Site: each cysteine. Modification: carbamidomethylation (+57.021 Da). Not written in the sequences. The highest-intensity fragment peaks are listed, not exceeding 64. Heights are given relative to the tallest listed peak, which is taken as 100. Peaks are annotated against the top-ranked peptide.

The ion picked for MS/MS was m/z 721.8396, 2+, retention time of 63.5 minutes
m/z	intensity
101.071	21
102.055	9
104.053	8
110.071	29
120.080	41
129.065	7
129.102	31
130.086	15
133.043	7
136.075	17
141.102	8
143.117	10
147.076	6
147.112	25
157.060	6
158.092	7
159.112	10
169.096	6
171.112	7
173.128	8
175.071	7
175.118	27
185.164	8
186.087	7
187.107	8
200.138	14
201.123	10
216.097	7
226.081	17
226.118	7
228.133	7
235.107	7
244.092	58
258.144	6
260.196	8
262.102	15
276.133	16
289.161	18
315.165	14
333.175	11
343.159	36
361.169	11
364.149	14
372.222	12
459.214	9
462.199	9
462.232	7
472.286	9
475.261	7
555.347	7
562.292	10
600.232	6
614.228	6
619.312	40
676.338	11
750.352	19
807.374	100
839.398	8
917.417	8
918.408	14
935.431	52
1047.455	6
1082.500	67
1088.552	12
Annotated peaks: 101.071 imm. Q; 104.053 imm. M; 120.080 imm. F; 147.076 a2; 157.060 b2-18; 158.092 y1-17; 159.112 int. SV-28; 169.096 int. SV-18; 175.071 b2; 175.118 y1; 186.087 int. QG; 187.107 int. SV; 244.092 b3-18; 262.102 b3; 276.133 int. FQ; 289.161 y3; 333.175 a4; 343.159 b4-18; 361.169 b4; 459.214 y10-18(2+); 462.232 int. SVFQ; 475.261 y5; 562.292 y6; 619.312 y7; 750.352 y8; 807.374 y9; 917.417 y10-18; 918.408 y10-17; 935.431 y10; 1082.500 y11
Peptide candidates:
1. SSSVFQGMGSSVGGR (confident)
Chemical formula: C58H95N19O22S | Monoisotopic mass: 1441.6620 Da | Precursor error: +1.8 ppm | Intensity explained: 63% | Species: Sparus aurata

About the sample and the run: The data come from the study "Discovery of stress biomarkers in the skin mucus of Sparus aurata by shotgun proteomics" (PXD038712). Organism(s): Sparus aurata. Sample conditions: material: skin mucus; treatment: hypoxia. Proteins were digested with trypsin. What were the spectra measured on? Q Exactive.